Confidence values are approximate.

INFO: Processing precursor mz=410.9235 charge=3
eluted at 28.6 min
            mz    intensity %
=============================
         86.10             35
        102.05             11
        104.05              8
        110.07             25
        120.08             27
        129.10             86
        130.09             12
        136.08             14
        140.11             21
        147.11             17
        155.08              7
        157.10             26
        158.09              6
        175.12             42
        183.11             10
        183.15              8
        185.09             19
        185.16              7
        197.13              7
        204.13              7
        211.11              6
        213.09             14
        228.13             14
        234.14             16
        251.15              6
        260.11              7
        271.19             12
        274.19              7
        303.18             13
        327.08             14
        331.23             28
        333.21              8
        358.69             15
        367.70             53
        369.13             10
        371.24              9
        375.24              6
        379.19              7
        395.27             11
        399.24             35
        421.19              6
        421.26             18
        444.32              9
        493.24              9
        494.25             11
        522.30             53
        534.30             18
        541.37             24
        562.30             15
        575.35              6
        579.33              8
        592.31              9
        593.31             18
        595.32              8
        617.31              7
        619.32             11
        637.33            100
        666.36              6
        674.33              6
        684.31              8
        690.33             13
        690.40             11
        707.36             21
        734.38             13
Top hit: RLEYKPIK(+56.03)K
Match confidence: 0.90
Chemical formula: C58H99N15O14
Error: -0.7 ppm
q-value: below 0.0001
From protein: Pyruvate carboxylase, mitochondrial (PC, P11498)
Residues: 31-39
Species: Homo sapiens
Neutral mass: 1229.749 Da
Residues whose order the peaks leave open: R1-E3
Ions assigned:
147.11 → y1
331.23 → y2
444.32 → y3
541.37 → y4
271.19 → y4++
399.24 → b3
562.30 → b4
690.40 → b5
129.10 → y1-H2O
130.09 → y1-NH3
371.24 → a3
534.30 → a4
395.27 → int PIK(+56.03)
86.10 → immonium L/I
102.05 → immonium E
136.08 → immonium Y

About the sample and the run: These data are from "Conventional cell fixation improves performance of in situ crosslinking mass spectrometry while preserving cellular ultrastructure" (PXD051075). The study covers Escherichia coli and Homo sapiens. Experimental condition: strain: A549; material: cells; treatment: no fixation; dose: 1 mM labeling reagent; time: 30 min labeling; medium: Ham's F-12K with 10% FBS. Proteins were subjected to digestion with trypsin. Setup: Orbitrap Eclipse, HCD.